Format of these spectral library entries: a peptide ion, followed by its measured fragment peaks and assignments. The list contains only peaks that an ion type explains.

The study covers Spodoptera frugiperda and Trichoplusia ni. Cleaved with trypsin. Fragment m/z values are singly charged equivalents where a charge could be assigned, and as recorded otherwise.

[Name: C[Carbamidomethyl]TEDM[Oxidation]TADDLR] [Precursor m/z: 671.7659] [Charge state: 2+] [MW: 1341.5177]
	133.0431 25 "a(1)"
	175.1191 19 "y(1)"
	234.0907 34 "a(2)"
	244.0750 16 "b(2)-H2O"
	262.0860 21 "b(2)"
	271.1766 4 "y(2)-NH3"
	288.2030 100 "y(2)"
	373.1176 11 "b(3)-H2O"
	391.1281 4 "b(3)"
	403.2299 17 "y(3)"
	506.1550 6 "b(4)"
	518.2578 9 "y(4)"
	589.2935 22 "y(5)"
	690.3414 25 "y(6)"
	773.3786 22 "y(7)-CH4SO"
	837.3757 9 "y(7)"
	888.4053 29 "y(8)-CH4SO"
	952.4033 13 "y(8)"
	1017.4488 29 "y(9)-CH4SO"
	1063.4376 4 "y(9)-H2O"
	1081.4456 12 "y(9)"
	1118.4934 6 "y(10)-CH4SO"
$$$$
Posterior probability: 0.99

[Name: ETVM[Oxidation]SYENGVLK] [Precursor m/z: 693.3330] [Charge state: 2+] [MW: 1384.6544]
	129.1025 73 "y(1)-H2O"
	130.0865 43 "y(1)-NH3"
	136.0758 32 "immonium Y"
	147.1130 77 "y(1)"
	203.1028 24 "a(2)"
	213.0871 83 "b(2)-H2O"
	231.0977 31 "b(2)"
	260.1969 69 "y(2)"
	312.1554 59 "b(3)-H2O"
	416.2875 29 "y(4)"
	459.1903 16 "b(4)-H2O"
	530.3315 40 "y(5)"
	641.3602 14 "y(6)-H2O"
	659.3749 39 "y(6)"
	822.4388 41 "y(7)"
	891.4550 24 "y(8)-H2O"
	909.4680 100 "y(8)"
	992.5059 59 "y(9)-CH4SO"
	1056.5050 36 "y(9)"
	1091.5759 17 "y(10)-CH4SO"
$$$$
Posterior probability: 0.99

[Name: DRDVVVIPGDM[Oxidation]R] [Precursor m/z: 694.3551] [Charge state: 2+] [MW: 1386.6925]
	175.1191 13 "y(1)"
	255.1089 9 "b(2)-NH3"
	258.1562 100 "y(2)-CH4SO"
	272.1355 7 "b(2)"
	322.1557 30 "y(2)"
	370.1363 8 "b(3)-NH3"
	387.1623 9 "b(3)"
	469.2041 6 "b(4)-NH3"
	527.2561 10 "y(5)-CH4SO"
	568.2748 4 "b(5)-NH3"
	591.2534 4 "y(5)"
	640.3443 5 "y(6)-CH4SO"
	656.3748 4 "a(6)"
	684.3697 8 "b(6)"
	739.4114 5 "y(7)-CH4SO"
	769.4573 8 "a(7)"
	797.4525 14 "b(7)"
	838.4804 6 "y(8)-CH4SO"
	937.5463 5 "y(9)-CH4SO"
	951.5263 11 "b(9)"
	1038.5594 3 "a(10)"
	1052.5746 6 "y(10)-CH4SO"
	1066.5520 61 "b(10)"
	1208.6747 32 "y(11)-CH4SO"
	1272.6730 8 "y(11)"
	1387.6962 48 "precursor"
$$$$
Posterior probability: 0.99